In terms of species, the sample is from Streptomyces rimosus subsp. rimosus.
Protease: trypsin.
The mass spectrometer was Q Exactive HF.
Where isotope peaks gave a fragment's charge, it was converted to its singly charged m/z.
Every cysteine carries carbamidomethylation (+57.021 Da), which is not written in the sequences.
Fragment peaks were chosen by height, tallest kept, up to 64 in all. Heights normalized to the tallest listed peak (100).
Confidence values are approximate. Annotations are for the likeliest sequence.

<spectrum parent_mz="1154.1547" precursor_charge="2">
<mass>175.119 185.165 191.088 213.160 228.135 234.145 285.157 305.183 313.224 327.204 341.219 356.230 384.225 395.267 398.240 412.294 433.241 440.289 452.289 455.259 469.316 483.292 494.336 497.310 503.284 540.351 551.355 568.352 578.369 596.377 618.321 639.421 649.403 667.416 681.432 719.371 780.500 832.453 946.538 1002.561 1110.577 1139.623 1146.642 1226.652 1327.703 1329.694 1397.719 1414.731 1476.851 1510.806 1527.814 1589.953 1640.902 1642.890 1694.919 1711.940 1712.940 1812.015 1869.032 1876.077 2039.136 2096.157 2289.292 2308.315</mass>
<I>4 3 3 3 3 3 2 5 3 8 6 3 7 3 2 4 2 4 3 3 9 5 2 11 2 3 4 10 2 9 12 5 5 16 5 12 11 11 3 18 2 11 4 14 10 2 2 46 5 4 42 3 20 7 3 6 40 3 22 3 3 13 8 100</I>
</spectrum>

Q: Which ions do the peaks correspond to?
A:
234.145  y2 +SK
305.183  y3 +A
433.241  y4 +Q
618.321  y6 +GQ
719.371  y7 +T
832.453  y8 +L
1002.561  y10 +GL
1139.623  y11 +H
1226.652  y12 +S
1327.703  y13 +T
1414.731  y14 +S
1527.814  y15 +I
1640.902  y16 +I
1711.940  y17 +A
213.160  b2 +VL
327.204  b4 +GG
440.289  b5 +L
497.310  b6 +G
596.377  b7 +V
667.416  b8 +A
780.500  b9 +I
1694.919  y17-NH3
578.369  b7-H2O
649.403  b8-H2O
185.165  a2
412.294  a5
469.316  a6
639.421  a8
228.135  internal LGG
285.157  internal GGLG
341.219  internal LGGL

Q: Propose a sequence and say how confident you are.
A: {"VLGGLGVAIISTSHGLLTGQQASK": "99%"}

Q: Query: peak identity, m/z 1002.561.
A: m/z 1002.561, ion y10, the last 10 residues (GLLTGQQASK), charge 1+.

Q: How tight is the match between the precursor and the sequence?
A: m/z calculated: 1154.1552. Resulting error: -0.4 ppm.

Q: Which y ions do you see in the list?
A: y2, y3, y4, y6, y7, y8, y10, y11, y12, y13, y14, y15, y16 and y17.